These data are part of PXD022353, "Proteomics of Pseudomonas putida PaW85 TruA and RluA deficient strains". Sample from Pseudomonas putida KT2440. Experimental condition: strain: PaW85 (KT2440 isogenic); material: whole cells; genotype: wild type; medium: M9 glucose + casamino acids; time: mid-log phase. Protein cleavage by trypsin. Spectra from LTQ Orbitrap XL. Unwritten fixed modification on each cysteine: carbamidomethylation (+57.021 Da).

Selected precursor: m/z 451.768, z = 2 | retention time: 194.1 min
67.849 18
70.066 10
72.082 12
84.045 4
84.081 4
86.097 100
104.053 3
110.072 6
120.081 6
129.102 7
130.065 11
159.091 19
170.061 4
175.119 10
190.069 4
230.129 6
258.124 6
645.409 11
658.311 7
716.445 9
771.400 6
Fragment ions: 175.119 y1; 645.409 y5; 716.445 y6; 258.124 b2; 230.129 a2; 86.097 imm. L/I; 104.053 imm. M; 159.091 imm. W
Top hit: WALMILR
Reliability: 95%
Next best: n/a
Formula: C43H71N11O8S
Share of listed intensity explained: 63%
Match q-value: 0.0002
From protein: HTH hxlR-type domain-containing protein (PP_0502, Q88QJ0)
Neutral mass: 901.521 Da
Residues whose order the peaks leave open: L3-L6